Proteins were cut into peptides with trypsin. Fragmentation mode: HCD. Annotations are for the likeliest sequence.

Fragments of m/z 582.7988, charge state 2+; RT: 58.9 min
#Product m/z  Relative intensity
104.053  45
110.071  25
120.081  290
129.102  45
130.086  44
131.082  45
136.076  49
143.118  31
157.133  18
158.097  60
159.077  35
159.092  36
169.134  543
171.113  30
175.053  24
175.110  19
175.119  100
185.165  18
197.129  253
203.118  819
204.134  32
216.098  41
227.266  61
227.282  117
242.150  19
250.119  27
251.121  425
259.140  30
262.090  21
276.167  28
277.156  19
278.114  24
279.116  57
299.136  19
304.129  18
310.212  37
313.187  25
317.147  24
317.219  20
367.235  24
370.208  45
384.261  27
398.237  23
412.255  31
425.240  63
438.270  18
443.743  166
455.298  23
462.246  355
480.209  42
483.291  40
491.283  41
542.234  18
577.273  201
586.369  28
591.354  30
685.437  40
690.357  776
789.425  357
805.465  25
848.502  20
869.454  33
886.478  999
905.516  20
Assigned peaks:
175.119	y(1)
276.167	y(2)
462.246	y(3)
577.273	y(4)
690.357	y(5)
789.425	y(6)
886.478	y(7)
443.743	y(7)²⁺
279.116	b(2)
259.140	y(2)-NH3
869.454	y(7)-NH3
251.121	a(2)
169.134	internal-PV-CO
197.129	internal-PV
310.212	internal-PVL
425.240	internal-PVLD
104.053	M immonium
120.081	F immonium
159.092	W immonium
Proposed peptide: FMPVLDWTR
Confidence in the match: confident
Modifications: none | Calculated mass: 1163.5798 Da | Share of listed intensity explained: 68% | Bond coverage: 7 of 8 | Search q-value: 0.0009 | Neutral mass: 1163.583 Da | Specificity: one end was not made by the enzyme